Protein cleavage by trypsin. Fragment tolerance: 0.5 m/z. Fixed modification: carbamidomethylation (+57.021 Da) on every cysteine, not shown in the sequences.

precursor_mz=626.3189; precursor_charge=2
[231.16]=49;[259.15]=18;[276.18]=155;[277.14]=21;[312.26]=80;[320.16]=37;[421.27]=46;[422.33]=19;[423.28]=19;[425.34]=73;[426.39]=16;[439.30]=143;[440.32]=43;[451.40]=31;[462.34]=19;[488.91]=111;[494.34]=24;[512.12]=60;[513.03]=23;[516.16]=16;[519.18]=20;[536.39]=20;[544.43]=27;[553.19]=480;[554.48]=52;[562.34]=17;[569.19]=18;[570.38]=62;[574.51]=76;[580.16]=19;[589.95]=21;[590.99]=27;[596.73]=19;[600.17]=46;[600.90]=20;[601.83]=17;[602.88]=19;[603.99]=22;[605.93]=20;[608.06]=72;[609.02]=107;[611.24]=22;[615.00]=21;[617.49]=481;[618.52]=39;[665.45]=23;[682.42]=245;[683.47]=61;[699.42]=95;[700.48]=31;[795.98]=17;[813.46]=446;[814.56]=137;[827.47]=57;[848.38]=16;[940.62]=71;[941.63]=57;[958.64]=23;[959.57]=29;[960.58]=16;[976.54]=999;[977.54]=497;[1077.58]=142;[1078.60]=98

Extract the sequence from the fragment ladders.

The 2+ precursor at m/z 626.3189 corresponds to a neutral mass of 1250.623 Da.

With water plus a proton (19.018) as the starting point, the y ladder from the C-terminus reads:
y2 312.26: +293.24 = possibly H + R (order not shown)
y3 425.34: +113.08 = L/I
y5 682.42: +257.08 = possibly A + W, or C(+57.02) + P, or E + K/Q, or R + T (order not shown)
y6 813.46: +131.04 = M
y7 976.54: +163.08 = Y
Last y ion to whole peptide (MH+): 275.09 = possibly C(+57.02) + D, or F + K/Q, or K/Q + M(+15.99) (order not shown)

Starting from a proton (1.007), the b series reads from the N-terminus:
b2 276.18: +275.17 = possibly C(+57.02) + D, or F + K/Q, or K/Q + M(+15.99) (order not shown)
b3 439.30: +163.12 = Y
b4 570.38: +131.08 = M
b5 699.42: +129.04 = E
b6 827.47: +128.05 = K/Q
b7 940.62: +113.15 = L/I
b8 1077.58: +136.96 = H
From the last b ion up to MH+ less water: 156.04 = R

These singly charged ions give only part of the sequence: [275.17 Da]YME(K/Q)LHR. Mass does not tell L from I, so L stands for either.

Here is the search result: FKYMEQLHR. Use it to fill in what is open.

FK accounts for the 275.17 gap (calc. 275.163).
Peptide mass: 1250.623 Da (calculated).

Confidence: confident, 99%
Fragment ions:
312.26 y2 +HR
425.34 y3 +L
682.42 y5 +EQ
813.46 y6 +M
976.54 y7 +Y
488.91 y7^2+
276.18 b2 +FK
439.30 b3 +Y
570.38 b4 +M
699.42 b5 +E
827.47 b6 +Q
940.62 b7 +L
1077.58 b8 +H
665.45 y5-NH3
959.57 y7-NH3
421.27 b3-H2O
553.19 y4 or y8^2+
617.49 p-H2O^2+
426.39 y3 13C
440.32 b3 13C
683.47 y5 13C
700.48 b5 13C
814.56 y6 13C
960.58 y7-NH3 13C
977.54 y7 13C
1078.60 b8 13C